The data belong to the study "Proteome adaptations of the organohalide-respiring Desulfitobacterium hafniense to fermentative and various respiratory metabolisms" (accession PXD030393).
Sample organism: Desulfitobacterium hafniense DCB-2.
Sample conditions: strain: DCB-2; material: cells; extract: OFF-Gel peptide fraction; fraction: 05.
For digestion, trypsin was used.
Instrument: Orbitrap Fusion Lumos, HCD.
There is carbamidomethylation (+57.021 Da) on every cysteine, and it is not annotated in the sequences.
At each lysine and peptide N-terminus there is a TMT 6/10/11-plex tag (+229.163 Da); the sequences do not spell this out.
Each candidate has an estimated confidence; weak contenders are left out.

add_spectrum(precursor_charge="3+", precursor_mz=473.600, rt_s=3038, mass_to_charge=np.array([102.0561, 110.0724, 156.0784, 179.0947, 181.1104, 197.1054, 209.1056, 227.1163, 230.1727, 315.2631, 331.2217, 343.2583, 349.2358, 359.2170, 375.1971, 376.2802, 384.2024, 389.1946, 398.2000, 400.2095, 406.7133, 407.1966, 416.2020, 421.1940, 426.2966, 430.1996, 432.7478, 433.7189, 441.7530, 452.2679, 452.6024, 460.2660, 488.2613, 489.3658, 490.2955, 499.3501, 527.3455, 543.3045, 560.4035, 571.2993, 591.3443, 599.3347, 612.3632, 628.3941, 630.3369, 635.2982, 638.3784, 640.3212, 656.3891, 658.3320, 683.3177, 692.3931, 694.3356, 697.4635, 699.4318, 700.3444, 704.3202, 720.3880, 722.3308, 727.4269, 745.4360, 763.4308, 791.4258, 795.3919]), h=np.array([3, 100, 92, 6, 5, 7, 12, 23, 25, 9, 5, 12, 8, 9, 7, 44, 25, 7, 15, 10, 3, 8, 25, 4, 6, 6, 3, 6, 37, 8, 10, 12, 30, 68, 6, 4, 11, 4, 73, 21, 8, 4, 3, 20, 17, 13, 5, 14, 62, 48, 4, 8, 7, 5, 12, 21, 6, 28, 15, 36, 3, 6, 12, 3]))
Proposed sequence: EEM(ox)SHALK - 0.99
PTMs: oxidation on M3; Chemical formula: C55[13C]8H105N13[15N]2O19S; Monoisotopic mass: 1417.7641 Da; Cleavages seen: 7 of 7; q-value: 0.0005; Taxon: Desulfitobacterium hafniense; Stretches of unproven order: none
Peak annotations:
102.0561 → immonium E
110.0724 → immonium H
230.1727 → cleaved tag
331.2217 → a1
349.2358 → y4²⁺
359.2170 → b1
376.2802 → y1
421.1940 → b5-H2O²⁺
430.1996 → b5²⁺
452.2679 → prec-CH4SO³⁺
452.6024 → prec-CH4SO³⁺ 13C
460.2660 → a2
488.2613 → b2
489.3658 → y2
560.4035 → y3
571.2993 → b3-CH4SO
635.2982 → b3
658.3320 → b4-CH4SO
694.3356 → a4
697.4635 → y4
704.3202 → b4-H2O
722.3308 → b4
795.3919 → b5-CH4SO